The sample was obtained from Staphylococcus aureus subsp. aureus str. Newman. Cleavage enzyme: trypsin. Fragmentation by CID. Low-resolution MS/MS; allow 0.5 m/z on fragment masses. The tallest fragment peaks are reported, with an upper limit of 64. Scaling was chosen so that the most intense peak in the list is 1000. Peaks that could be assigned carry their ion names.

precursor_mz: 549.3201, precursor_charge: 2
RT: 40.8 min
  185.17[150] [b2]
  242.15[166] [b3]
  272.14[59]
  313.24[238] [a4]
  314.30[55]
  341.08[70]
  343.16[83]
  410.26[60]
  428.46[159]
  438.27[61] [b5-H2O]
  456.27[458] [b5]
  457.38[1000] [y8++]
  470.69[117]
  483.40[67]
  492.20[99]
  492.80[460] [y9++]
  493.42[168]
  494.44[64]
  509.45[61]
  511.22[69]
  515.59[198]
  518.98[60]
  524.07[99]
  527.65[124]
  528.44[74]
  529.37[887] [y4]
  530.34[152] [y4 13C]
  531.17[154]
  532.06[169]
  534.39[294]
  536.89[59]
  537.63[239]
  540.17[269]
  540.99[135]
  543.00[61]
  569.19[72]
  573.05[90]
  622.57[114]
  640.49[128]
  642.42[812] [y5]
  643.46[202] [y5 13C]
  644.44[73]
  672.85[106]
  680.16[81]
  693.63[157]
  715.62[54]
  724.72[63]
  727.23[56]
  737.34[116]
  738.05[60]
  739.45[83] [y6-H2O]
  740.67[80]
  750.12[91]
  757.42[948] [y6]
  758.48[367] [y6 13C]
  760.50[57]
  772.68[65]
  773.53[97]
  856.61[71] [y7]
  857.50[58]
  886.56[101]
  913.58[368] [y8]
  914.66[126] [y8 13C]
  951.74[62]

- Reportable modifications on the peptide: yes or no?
  Nope.

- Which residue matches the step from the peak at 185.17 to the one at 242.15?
  The spacing of 56.98 matches glycine (G), whose residue mass is 57.02.

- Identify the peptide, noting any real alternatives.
  - IAGVDIPREK (99%)

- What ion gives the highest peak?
  At m/z 457.38: y8++, corresponding to the last 8 residues (GVDIPREK), charge 2+.